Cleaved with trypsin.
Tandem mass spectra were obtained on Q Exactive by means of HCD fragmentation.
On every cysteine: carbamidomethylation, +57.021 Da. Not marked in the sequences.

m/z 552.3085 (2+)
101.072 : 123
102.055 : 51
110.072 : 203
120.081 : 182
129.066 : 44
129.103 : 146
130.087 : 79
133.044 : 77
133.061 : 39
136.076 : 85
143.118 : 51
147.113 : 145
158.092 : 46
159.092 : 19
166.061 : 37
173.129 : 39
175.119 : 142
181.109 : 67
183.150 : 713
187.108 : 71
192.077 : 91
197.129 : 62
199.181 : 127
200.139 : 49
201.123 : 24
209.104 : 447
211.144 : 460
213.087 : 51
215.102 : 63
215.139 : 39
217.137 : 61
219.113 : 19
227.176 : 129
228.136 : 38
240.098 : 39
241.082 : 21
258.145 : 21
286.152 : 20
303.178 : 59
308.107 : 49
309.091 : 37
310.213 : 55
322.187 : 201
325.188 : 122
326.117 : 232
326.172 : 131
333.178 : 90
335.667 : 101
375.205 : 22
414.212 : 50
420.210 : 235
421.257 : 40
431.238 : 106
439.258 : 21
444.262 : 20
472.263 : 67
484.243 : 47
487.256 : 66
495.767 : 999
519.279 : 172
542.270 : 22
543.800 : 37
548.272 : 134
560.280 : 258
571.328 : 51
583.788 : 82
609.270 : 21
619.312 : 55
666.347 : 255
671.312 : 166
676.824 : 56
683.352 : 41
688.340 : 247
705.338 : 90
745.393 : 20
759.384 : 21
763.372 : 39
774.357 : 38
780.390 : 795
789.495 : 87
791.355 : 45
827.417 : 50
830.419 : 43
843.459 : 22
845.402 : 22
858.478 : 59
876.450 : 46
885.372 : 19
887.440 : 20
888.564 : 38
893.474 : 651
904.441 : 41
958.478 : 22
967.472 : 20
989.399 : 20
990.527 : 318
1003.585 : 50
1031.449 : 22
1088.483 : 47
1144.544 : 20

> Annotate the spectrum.
ion	m/z
imm(E)	102.06
imm(F)	120.08
y1-H2O	129.10
y1-NH3	130.09
y1	147.11
a2	183.15
VS internal	187.11
LN-CO internal	200.14
b2	211.14
LN internal	228.14
y2-H2O	258.15
PLN internal	325.19
y3	333.18
LNF internal	375.21
y4	420.21
y9-NH3²⁺	487.26
y9²⁺	495.77
y5	519.28
precursor-NH3²⁺	543.80
PLNFV internal	571.33
y6	666.35
y7	780.39
y8-NH3	876.45
y8	893.47
y9	990.53

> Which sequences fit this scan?
LPLNFVSGEK - 0.99
Probable second peptide in the scan: AHIVFDFHQAADGIQEQQR [z=4] - y1 175.12, b2 209.10, y2 303.18, b3 322.19, b4 421.26, y3 431.24, y4 560.28, b6 683.35, y5 688.34, b7 830.42